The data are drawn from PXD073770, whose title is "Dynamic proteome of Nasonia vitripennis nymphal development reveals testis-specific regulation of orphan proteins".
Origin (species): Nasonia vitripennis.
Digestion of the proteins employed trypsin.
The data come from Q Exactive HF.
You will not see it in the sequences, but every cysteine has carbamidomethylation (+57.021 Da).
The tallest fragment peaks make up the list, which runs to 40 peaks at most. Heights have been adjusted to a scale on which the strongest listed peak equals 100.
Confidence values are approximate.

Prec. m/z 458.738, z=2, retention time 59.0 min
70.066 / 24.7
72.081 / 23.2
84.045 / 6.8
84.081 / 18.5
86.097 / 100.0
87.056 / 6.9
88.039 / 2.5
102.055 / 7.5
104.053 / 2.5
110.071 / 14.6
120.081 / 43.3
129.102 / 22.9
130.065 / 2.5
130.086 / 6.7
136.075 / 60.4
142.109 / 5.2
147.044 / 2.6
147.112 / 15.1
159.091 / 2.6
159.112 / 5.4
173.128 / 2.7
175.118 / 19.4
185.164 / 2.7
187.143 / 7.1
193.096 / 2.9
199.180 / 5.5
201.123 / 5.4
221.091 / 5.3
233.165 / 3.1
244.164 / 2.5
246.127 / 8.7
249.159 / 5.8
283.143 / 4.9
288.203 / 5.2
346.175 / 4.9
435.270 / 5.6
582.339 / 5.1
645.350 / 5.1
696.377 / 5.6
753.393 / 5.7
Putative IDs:
#1 YGNFFIR [high, 99%]
Monoisotopic mass: 915.4603 Da | Explained intensity: 55% | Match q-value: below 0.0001 | Protein's organism: Nasonia vitripennis | Precursor neutral mass: 915.461 Da | Residues the ladder does not order: none
Fragment ions:
175.118	y1
288.203	y2
435.270	y3
582.339	y4
696.377	y5
753.393	y6
221.091	b2
193.096	a2
86.097	imm(L/I)
87.056	imm(N)
120.081	imm(F)
136.075	imm(Y)